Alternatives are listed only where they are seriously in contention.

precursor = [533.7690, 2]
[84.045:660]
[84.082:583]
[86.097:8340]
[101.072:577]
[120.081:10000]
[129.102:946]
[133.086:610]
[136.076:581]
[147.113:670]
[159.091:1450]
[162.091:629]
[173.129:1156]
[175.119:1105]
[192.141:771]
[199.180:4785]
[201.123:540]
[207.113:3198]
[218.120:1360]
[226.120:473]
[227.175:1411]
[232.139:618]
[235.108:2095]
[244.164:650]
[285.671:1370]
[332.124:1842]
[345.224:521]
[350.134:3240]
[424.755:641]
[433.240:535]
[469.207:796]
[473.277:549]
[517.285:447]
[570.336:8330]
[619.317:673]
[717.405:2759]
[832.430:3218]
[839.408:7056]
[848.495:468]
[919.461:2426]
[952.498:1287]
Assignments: 175.119 is y1, 232.139 is y2, 345.224 is y3, 473.277 is y4, 570.336 is y5, 285.671 is y5++, 717.405 is y6, 832.430 is y7, 919.461 is y8, 235.108 is b2, 350.134 is b3, 332.124 is b3-H2O, 207.113 is a2, 226.120 is int(PQ), 84.045 is immonium Q-NH3, 86.097 is immonium L/I, 101.072 is immonium Q, 120.081 is immonium F
Leading candidate: FSDFPQLGR - confident
Mods: none
Chemical formula: C49H71N13O14
Monoisotopic mass: 1065.5243 Da
Intensity explained: 65%
Bonds covered: 8 of 8
Measured neutral mass: 1065.523 Da
Order not fixed by the main ion series: none

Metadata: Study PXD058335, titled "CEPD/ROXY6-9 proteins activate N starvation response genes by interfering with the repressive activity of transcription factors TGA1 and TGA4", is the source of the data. The sample comes from Arabidopsis thaliana. Sample details: strain: Col-0; material: root; treatment: biotin 150 µM, 1 h; extract: streptavidin pull-down of biotinylated proteins. The peptides result from digestion with trypsin. Instrument | Q Exactive HF. Multiply charged fragments may be listed at their singly charged m/z, since the data were charge-deconvoluted.